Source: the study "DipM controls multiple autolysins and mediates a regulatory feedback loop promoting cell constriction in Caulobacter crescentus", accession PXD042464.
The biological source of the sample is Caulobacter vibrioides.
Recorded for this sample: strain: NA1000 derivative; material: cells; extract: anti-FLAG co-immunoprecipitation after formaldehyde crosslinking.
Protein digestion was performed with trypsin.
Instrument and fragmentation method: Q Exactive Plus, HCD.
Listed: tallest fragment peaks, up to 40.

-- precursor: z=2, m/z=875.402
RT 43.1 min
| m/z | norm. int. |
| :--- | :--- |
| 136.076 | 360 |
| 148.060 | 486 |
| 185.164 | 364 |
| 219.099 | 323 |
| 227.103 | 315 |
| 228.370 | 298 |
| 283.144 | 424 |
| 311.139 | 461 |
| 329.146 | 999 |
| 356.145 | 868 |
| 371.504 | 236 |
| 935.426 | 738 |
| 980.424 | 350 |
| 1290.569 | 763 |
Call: FYFKGEYPEEIQAE
Match probability: 90%
Calculated mass: 1748.7934 Da
Matched intensity: 82%
Bonds covered: 5 of 13
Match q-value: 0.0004
Organism: Caulobacter vibrioides
Neutral mass: 1748.789 Da
Specificity: one end was not made by the enzyme
Order not shown by the fragments: F1-Y2, F3-Y7, P8-E10, I11-Q12
What each peak is: immonium Y = 136.076; y1 = 148.060; y2 = 219.099; internal-PE = 227.103; a2 = 283.144; b2 = 311.139; y3-H2O = 329.146; internal-PEE = 356.145; b7 = 935.426; b10 = 1290.569